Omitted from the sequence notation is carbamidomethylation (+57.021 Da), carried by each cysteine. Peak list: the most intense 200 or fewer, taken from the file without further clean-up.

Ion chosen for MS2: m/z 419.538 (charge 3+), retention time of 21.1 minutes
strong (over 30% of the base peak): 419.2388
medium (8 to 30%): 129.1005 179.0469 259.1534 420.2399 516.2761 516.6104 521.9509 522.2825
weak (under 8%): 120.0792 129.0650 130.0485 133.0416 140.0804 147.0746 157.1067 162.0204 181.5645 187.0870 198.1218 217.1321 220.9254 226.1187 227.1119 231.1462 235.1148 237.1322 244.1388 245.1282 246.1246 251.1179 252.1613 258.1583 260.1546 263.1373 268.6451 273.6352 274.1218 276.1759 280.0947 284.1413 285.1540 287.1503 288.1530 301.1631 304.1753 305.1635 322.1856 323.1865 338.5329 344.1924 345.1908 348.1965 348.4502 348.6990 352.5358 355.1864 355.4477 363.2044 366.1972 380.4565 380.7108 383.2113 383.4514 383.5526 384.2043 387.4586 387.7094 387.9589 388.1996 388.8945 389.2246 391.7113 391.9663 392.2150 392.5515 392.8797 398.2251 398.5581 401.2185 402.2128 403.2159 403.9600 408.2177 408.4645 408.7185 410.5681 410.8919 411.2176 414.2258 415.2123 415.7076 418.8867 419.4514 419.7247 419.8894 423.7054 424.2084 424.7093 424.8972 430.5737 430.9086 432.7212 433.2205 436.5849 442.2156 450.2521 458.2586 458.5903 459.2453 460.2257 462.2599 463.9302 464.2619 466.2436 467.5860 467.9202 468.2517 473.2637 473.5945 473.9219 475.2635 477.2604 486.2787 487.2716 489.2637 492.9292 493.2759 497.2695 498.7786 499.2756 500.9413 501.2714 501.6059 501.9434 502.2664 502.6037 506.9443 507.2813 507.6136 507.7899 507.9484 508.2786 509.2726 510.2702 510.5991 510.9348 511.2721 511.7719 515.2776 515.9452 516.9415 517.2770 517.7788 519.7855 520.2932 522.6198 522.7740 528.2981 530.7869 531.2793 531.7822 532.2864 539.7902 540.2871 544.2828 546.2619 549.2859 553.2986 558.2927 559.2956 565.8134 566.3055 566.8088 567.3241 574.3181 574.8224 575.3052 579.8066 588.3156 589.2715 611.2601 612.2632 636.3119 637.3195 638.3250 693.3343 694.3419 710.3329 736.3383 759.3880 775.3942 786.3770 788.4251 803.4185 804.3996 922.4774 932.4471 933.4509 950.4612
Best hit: KFSNSGSRITC
Posterior probability: 0.99
Other candidates: nothing close
PTMs: only the fixed ones
Monoisotopic mass: 1255.5979 Da
Matched intensity: 14%
Bond coverage: 8 of 10
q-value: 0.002
Source protein: Phospholipase A2, membrane associated (PLA2G2A, P14555)
Protein positions: 87-97
Organism: Homo sapiens
Neutral mass: 1255.592 Da
Order not fixed by the main ion series: K1-F2, N4-S5
Fragment assignments: {"179.0469": "y1", "636.3119": "y5", "693.3343": "y6", "120.0792": "Imm-F", "276.1759": "b2", "432.7212": "b8^2+", "280.0947": "y2", "460.2257": "b4-NH3", "539.7902": "b10^2+", "424.2084": "b8-NH3^2+", "531.2793": "y4-H2O", "637.3195": "y5 13C", "549.2859": "y4", "433.2205": "b8^2+ 13C", "345.1908": "b3-H2O", "530.7869": "b10-H2O^2+", "540.2871": "b10^2+ 13C", "694.3419": "y6 13C", "363.2044": "b3", "424.7093": "b8-NH3^2+ 13C", "273.6352": "b5-H2O^2+", "532.2864": "y4-H2O 13C", "258.1583": "b2-H2O", "459.2453": "b4-H2O", "489.2637": "b9^2+", "546.2619": "b5-H2O", "638.3250": "y5 13C2", "301.1631": "GSR internal"}

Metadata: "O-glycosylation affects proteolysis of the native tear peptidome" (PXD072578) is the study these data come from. The origin of the sample is Homo sapiens. Conditions of this sample: material: tear fluid; extract: endogenous peptides (10 kDa filtrate). Measurement was carried out with no protease digestion. Instrument = Orbitrap Eclipse; fragmentation = HCD.